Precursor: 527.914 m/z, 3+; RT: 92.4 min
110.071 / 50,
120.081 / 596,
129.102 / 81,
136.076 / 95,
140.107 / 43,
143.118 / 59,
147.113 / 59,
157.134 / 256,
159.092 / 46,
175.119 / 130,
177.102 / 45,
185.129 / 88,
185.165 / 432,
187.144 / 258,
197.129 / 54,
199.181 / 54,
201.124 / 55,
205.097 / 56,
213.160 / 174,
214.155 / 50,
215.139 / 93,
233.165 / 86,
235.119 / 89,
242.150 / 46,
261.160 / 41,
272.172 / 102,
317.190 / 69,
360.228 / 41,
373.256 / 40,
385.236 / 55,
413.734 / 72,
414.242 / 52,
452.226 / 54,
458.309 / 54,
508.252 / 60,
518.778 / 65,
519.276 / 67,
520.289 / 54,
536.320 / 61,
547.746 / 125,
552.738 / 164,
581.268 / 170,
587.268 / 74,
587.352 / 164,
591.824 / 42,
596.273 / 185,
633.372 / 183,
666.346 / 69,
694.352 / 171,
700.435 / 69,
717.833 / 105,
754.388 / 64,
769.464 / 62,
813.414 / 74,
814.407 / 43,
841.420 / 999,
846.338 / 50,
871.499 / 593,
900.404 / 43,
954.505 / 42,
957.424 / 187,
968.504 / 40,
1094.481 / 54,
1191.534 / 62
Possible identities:
  FGSVPHGGFGMGFER | firm
Formula: C72H100N20O19S | Share of listed intensity explained: 23% | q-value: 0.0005 | Protein match: Asparaginyl-tRNA synthetase (NARS2, Q96I59) | Protein positions: 437-451 | Taxon: Homo sapiens | Observed mass: 1580.720 Da
Matched peaks:
y1 175.119
y4 508.252
y8 900.404
y9 957.424
y10 1094.481
y10(2+) 547.746
y11 1191.534
y11(2+) 596.273
y14(2+) 717.833
b2 205.097
y11-H2O(2+) 587.268
a2 177.102
imm(H) 110.071
imm(F) 120.081
Likely also present: VIFLENYR, 2+, precursor 527.29. Ions: b2 213.160, b3 360.228, y3 452.226, y4 581.268, y5 694.352, y6 841.420, y7 954.505

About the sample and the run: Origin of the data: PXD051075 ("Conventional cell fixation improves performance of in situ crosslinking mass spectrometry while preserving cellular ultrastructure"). Species in the dataset: Escherichia coli and Homo sapiens. Conditions of this sample: strain: A549; material: cells; treatment: no fixation; dose: 1 mM labeling reagent; time: 30 min labeling; medium: Ham's F-12K with 10% FBS. Digestion protease: trypsin. Fragmentation by HCD; spectra measured on Orbitrap Eclipse.